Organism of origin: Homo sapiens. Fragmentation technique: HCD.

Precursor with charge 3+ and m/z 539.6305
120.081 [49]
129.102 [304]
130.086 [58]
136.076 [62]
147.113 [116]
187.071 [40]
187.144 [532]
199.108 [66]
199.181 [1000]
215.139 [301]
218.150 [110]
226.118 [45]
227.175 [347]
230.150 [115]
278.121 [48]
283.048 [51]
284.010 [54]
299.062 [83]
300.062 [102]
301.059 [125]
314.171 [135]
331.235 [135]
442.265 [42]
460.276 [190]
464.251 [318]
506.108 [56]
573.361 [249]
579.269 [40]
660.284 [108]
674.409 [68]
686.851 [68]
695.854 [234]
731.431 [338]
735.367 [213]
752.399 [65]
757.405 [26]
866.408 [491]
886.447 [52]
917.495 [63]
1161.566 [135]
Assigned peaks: 147.113 = y1 +K, 218.150 = y2 +A, 331.235 = y3 +L, 460.276 = y4 +E, 573.361 = y5 +L, 674.409 = y6 +T, 731.431 = y7 +G, 917.495 = y9 +GE, 1161.566 = y11 +DE, 695.854 = y13^2 +TK, 752.399 = y14^2 +L, 227.175 = b2 +LL, 757.405 = b7, 886.447 = b8 +E, 129.102 = y1-H2O, 130.086 = y1-NH3, 442.265 = y4-H2O, 686.851 = y13-H2O^2, 199.181 = a2, 187.071 = EG internal, 187.144 = LT-CO internal, 215.139 = LT internal, 230.150 = TK internal, 314.171 = ELA internal
Interpretation: LLTKDEGEGTLELAK (firm)
Precursor mass error: +1.7 ppm
Bonds covered: 12 of 14
Source protein: Rho GTPase-activating protein 22 (ARHGAP22, Q7Z5H3)
Protein's organism: Homo sapiens
Stretches of unproven order: T3-K4, D5-E6